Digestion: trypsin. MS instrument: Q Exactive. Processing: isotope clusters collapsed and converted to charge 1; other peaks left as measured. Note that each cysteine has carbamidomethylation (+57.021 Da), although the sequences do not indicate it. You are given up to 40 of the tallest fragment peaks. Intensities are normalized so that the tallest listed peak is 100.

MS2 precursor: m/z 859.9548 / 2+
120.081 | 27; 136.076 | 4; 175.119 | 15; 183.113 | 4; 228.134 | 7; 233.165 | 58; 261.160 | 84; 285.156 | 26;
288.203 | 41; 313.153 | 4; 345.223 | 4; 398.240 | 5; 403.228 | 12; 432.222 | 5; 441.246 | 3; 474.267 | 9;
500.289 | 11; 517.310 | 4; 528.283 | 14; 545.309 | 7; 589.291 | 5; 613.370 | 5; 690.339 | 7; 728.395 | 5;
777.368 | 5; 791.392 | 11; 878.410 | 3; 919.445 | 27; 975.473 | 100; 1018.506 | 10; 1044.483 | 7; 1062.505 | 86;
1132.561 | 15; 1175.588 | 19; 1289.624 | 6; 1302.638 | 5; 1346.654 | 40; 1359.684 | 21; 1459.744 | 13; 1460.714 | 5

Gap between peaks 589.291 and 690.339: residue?
Here the gap is 101.048, a match for threonine (T) with its residue mass of 101.048.

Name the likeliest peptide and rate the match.
LFVGGLNVQTTDEGLR
Assignment confidence: 99%
Lower-ranked matches: n/a

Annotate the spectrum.
- y1, 175.119
- y2, 288.203
- y3, 345.223
- y5, 589.291
- y6, 690.339
- y7, 791.392
- y8, 919.445
- y9, 1018.506
- y10, 1132.561
- y13, 1359.684
- b2, 261.160
- b5, 474.267
- a2, 233.165
- int LN, 228.134
- int GLN, 285.156
- imm F, 120.081

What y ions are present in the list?
y1, y2, y3, y5, y6, y7, y8, y9, y10 and y13.

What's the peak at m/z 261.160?
The ion observed at m/z 261.160 is b2. It represents the first 2 residues (LF), charge 1+.